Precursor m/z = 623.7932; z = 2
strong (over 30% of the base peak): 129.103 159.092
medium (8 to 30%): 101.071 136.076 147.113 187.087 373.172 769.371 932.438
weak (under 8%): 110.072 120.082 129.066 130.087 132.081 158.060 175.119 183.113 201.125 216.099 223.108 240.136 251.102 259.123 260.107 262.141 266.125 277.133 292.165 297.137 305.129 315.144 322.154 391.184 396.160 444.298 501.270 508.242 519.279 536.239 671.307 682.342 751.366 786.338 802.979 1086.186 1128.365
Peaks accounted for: 147.113 y1 +K | 262.141 y2 +D | 391.184 y3 +E | 519.279 y4 +K | 682.342 y5 +Y | 769.371 y6 +S | 932.438 y7 +Y | 129.066 b2 +GA | 315.144 b3 +W | 129.103 y1-H2O | 130.087 y1-NH3 | 373.172 y3-H2O | 501.270 y4-H2O | 751.366 y6-H2O | 297.137 b3-H2O | 101.071 a2 | 223.108 internal YS-CO | 251.102 internal YS | 292.165 internal YK | 508.242 internal SYKE | 536.239 internal YKED | 136.076 immonium Y | 159.092 immonium W
Peptide candidates:
1. GAWYSYKEDK (high, 99%)
Modifications: none; Precursor mass error: +4.2 ppm; Bonds covered: 8 of 9; From protein: Protein RecA (recA, A0AA87NQ37); Observed mass: 1245.572 Da; Stretches of unproven order: G1-A2

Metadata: Recorded for this sample: material: cell pellet. enzyme=trypsin. What were the spectra measured on? Q Exactive.